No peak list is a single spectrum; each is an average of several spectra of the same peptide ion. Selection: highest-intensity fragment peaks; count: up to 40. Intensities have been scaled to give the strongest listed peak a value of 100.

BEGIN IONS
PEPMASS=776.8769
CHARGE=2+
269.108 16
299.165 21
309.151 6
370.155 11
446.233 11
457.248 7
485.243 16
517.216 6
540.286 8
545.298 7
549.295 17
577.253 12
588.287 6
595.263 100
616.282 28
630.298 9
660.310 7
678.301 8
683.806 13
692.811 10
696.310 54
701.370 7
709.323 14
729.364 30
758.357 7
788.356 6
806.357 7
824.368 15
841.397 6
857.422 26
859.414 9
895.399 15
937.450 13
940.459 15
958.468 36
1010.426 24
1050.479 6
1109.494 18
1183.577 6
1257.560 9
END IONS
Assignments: {"269.108": "y(2) +SY", "370.155": "y(3) +T", "595.263": "y(6) +PGA", "696.310": "y(7) +T", "824.368": "y(8) +Q", "937.450": "y(9) +L", "299.165": "b(3) +VAQ", "485.243": "b(4) +W", "616.282": "b(5) +M", "729.364": "b(6) +L", "857.422": "b(7) +Q", "958.468": "b(8) +T", "1183.577": "b(11) +PGA", "577.253": "y(6)-H2O", "678.301": "y(7)-H2O", "806.357": "y(8)-H2O", "1050.479": "y(10)-H2O", "940.459": "b(8)-H2O", "457.248": "a(4)", "588.287": "a(5)", "701.370": "a(6)", "517.216": "internal-AQWM"}
Best candidate: VAQWMLQTPGATSY
Conf.: 99%
Modifications: none; Share of listed intensity explained: 69%; Order not shown by the fragments: V1-Q3, P9-A11, S13-Y14

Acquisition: Sample: Zea mays. Fragmentation was carried out by CID.